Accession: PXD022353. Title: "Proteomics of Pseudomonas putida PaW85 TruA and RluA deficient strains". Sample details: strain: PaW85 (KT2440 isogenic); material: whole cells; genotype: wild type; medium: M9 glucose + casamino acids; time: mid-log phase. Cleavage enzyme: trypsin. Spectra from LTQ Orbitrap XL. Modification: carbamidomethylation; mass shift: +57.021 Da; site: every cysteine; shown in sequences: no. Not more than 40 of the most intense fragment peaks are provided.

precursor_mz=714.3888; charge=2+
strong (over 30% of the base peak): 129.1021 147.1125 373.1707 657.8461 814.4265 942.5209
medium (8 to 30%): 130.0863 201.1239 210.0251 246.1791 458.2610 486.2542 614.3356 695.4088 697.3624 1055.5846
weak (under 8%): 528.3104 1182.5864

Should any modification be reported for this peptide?
None to report.

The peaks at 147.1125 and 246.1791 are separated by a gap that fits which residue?
The spacing comes out at 99.0666. That corresponds to valine (V), residue mass 99.0684.

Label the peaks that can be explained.
129.1021 → y1-H2O
130.0863 → y1-NH3
147.1125 → y1
201.1239 → b2
246.1791 → y2
373.1707 → b4
458.2610 → a5
486.2542 → b5
528.3104 → y9 2+
614.3356 → y11 2+
657.8461 → y12 2+
695.4088 → b7-H2O
814.4265 → y7
942.5209 → y8
1182.5864 → b11

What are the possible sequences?
LSGDLKVPEDQVK
Conf.: near certain, 99%
Other contenders: n/a